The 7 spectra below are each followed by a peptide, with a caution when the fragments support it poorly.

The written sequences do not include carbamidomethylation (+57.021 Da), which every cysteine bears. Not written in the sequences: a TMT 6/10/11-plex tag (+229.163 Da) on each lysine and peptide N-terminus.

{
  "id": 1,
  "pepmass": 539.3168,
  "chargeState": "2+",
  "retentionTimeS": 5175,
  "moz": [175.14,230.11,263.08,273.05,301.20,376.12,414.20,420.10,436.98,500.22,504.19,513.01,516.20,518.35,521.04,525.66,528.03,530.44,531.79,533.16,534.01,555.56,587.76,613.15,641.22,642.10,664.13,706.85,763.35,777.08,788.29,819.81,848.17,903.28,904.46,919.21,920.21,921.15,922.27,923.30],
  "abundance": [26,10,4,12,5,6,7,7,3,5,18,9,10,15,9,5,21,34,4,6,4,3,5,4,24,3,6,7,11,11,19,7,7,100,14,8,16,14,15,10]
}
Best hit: ALNIFDR
Match confidence: 99%
Close rivals: none in contention
Peak assignments: 903.28: b6, 530.44: precursor-H2O²⁺, 175.14: y1, 641.22: b4, 528.03: b3, 788.29: b5, 904.46: b6+i, 273.05: a1, 777.08: y6, 414.20: b2, 420.10: y3-NH3, 664.13: y5, 533.16: y4-NH3, 500.22: a3, 301.20: b1, 642.10: b4+i, 436.98: y3

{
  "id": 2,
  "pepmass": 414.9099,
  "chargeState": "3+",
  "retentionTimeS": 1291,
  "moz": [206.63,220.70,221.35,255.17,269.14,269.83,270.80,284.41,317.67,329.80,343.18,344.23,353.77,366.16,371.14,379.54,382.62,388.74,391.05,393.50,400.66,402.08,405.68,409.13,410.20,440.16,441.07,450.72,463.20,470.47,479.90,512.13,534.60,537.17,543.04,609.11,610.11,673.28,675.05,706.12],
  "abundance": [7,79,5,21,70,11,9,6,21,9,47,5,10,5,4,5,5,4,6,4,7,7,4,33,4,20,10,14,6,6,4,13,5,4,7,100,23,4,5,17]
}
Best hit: IPPPPAHER
Match confidence: 99%
Close rivals: none in contention
Peak assignments: 609.11: y5, 343.18: b1, 409.13: precursor-H2O³⁺, 610.11: y5+i, 317.67: b4²⁺, 440.16: b2, 706.12: y6, 450.72: y8²⁺, 512.13: y4, 441.07: y3, 353.77: y6²⁺, 366.16: b5²⁺, 534.60: b8²⁺, 537.17: b3

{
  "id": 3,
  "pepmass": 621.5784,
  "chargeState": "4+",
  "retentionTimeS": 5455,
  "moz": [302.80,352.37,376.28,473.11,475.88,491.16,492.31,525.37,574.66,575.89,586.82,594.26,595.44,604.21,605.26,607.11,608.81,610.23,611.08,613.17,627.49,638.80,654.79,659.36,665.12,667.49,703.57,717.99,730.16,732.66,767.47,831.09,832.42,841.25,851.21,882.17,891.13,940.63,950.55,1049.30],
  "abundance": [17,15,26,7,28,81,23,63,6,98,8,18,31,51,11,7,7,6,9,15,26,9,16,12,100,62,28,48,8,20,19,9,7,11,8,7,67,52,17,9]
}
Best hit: MFVDEVVTGQECGVVLDK
Match confidence: 99%
Close rivals: none in contention
Peak assignments: 575.89: b8²⁺, 491.16: y2, 891.13: b14²⁺, 525.37: b7²⁺, 667.49: y10²⁺, 940.63: b15²⁺, 604.21: y3 or b9²⁺, 717.99: y11²⁺, 595.44: b9-H2O²⁺, 475.88: b6²⁺, 703.57: y4, 376.28: y1, 492.31: y2+i, 767.47: y12²⁺, 950.55: b6, 302.80: y3²⁺, 352.37: y4²⁺, 841.25: b13²⁺, 638.80: y9²⁺, 851.21: b5, 607.11: b3, 832.42: b13-H2O²⁺

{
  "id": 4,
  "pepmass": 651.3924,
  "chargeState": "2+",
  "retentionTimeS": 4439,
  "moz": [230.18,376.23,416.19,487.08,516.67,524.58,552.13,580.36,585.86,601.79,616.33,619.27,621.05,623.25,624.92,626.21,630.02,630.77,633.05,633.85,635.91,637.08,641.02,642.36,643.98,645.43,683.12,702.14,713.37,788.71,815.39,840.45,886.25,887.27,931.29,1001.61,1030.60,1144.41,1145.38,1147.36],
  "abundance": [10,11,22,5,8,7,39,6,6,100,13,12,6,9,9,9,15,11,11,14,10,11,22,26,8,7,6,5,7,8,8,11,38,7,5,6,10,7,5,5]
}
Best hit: AGELLFAVPR
Match confidence: 90%
Close rivals: none in contention
Peak assignments: 642.36: precursor-H2O²⁺, 1030.60: b8, 815.39: y7, 713.37: b5, 1001.61: y9, 487.08: b3

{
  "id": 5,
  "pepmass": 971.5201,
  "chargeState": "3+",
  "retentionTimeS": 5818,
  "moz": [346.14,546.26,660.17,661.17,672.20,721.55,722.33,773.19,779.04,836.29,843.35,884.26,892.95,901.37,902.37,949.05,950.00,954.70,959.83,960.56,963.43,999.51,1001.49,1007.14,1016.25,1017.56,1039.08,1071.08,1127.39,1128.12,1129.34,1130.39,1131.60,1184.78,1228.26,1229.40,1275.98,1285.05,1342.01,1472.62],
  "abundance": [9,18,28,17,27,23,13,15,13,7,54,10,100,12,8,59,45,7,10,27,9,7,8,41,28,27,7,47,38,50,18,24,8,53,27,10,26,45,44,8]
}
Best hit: SHIGLVYSQQVNEVLDQLNSLNGR
Match confidence: 99%
Close rivals: none in contention
Peak assignments: 892.95: b14²⁺, 949.05: b15²⁺, 843.35: b13²⁺, 1127.39: b18²⁺, 660.17: y6, 1016.25: y9, 672.20: b10²⁺, 721.55: b11²⁺, 546.26: y5, 1129.34: y10, 773.19: y7, 901.37: y8, 884.26: y8-NH3, 346.14: y3, 902.37: y8+i, 836.29: b6, 999.51: b7, 1039.08: y18²⁺

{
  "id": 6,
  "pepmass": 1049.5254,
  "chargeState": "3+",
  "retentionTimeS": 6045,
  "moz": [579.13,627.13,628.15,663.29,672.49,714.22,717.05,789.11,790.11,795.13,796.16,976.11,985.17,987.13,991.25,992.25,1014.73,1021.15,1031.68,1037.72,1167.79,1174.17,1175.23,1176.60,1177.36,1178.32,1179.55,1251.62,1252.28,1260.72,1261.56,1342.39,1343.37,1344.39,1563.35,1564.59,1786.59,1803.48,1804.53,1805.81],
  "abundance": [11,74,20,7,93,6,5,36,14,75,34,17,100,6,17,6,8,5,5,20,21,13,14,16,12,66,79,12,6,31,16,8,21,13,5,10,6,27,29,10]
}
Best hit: EGYPLPYEPPATDGSPGPTPVPAPGPGSGR
Match confidence: 60%
Close rivals: anything else (prob. 40%)
Peak assignments: 985.17: y22²⁺, 672.49: y15²⁺, 1179.55: y25²⁺, 795.13: y9, 627.13: y7, 1178.32: b8, 789.11: b5, 796.16: y9+i, 1260.72: b23²⁺, 1804.53: b15+i, 1803.48: b15, 1167.79: b21-H2O²⁺ or b21-NH3²⁺, 1343.37: y15, 628.15: y7+i, 991.25: y11, 976.11: y22-H2O²⁺ or y22-NH3²⁺, 1176.60: b21²⁺, 790.11: b5+i, 1344.39: y15+i, 1251.62: b23-H2O²⁺, 579.13: b3, 663.29: y15-H2O²⁺, 992.25: y11+i

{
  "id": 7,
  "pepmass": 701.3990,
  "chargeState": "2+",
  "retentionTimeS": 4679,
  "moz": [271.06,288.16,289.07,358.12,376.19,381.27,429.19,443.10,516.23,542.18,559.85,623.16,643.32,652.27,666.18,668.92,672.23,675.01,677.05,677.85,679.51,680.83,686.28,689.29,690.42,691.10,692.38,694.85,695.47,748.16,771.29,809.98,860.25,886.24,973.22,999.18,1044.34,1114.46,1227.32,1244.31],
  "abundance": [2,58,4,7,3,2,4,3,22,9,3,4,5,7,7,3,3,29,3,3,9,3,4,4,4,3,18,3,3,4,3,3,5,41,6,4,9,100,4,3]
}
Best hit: QAITQDLDLR
Match confidence: 99%
Close rivals: none in contention
Peak assignments: 1114.46: b8, 288.16: y2, 886.24: b6, 516.23: y4, 692.38: precursor-H2O²⁺, 542.18: b3, 1044.34: y9, 358.12: b1, 643.32: b4, 860.25: y7, 429.19: b2, 771.29: b5, 271.06: y2-NH3

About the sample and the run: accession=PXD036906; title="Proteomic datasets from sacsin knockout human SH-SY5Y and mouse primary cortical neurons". Sample from Mus musculus. Digest: trypsin. The peptide ions were fragmented by CID. Fragment masses are of low resolution, good to about 0.5 m/z.